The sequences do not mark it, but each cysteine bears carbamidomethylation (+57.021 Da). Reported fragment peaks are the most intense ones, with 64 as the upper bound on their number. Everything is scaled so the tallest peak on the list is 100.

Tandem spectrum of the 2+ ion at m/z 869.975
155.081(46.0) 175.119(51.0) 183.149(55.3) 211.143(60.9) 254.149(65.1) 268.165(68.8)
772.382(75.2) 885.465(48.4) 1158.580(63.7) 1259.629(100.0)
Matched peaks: {"155.081": "internal GP", "175.119": "y1", "183.149": "internal PL-CO", "211.143": "internal PL", "254.149": "b3", "268.165": "internal GPL", "772.382": "y6", "885.465": "y7", "1158.580": "y9", "1259.629": "y10"}
Matches:
* VGPLLTCLLGHQFQR	very likely
Modified residues: only the fixed ones | Chemical formula: C78H127N23O20S | Explained intensity: 100% | Observed mass: 1737.935 Da | Stretches of unproven order: V1-P3, C7-L8, G10-Q14

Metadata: Sample from Rattus norvegicus. Conditions of this sample: method: nanoLC-MS/MS, data-dependent acquisition, label-free. The digestion used trypsin.